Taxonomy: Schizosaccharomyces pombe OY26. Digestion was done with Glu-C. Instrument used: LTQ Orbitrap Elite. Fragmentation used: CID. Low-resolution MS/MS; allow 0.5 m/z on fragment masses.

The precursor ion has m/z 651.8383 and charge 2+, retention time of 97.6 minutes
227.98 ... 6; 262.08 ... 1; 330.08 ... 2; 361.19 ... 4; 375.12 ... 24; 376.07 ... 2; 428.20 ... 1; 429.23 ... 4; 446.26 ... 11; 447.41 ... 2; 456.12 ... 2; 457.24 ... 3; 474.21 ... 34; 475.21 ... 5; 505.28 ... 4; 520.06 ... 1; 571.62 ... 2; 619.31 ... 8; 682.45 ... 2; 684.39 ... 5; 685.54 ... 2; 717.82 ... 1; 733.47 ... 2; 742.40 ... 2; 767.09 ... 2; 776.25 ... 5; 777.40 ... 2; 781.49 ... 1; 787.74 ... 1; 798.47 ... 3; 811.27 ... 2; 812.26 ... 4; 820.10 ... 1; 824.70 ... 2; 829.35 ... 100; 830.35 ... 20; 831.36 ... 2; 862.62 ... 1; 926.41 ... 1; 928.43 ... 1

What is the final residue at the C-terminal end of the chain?
Glutamate [E].

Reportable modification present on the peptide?
No, none to report.

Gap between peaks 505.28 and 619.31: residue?
gap=114.03; residue=asparagine (N); residue mass=114.04

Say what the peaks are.
505.28 y4+, 619.31 y5+ +N, 829.35 y7+ +PL, 227.98 b2+ +IN, 375.12 b3+ +F, 474.21 b4+ +V, 684.39 b6+ +PL, 798.47 b7+ +N, 812.26 y7-NH3+, 456.12 b4-H2O+, 457.24 b4-NH3+, 446.26 a4+, 376.07 b3+ isotope, 475.21 b4+ isotope, 685.54 b6+ isotope, 830.35 y7+ isotope

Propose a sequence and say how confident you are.
INFVPLNQTQE
Confidence: 99%

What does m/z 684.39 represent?
m/z 684.39 = b6+; the first 6 residues (INFVPL), charge 1+.

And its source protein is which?
Phenylalanine--tRNA ligase beta subunit (frs1, O42849), residues 168 to 178.

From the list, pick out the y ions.
y4, y5 and y7.

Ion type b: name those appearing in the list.
b2, b3, b4, b6 and b7.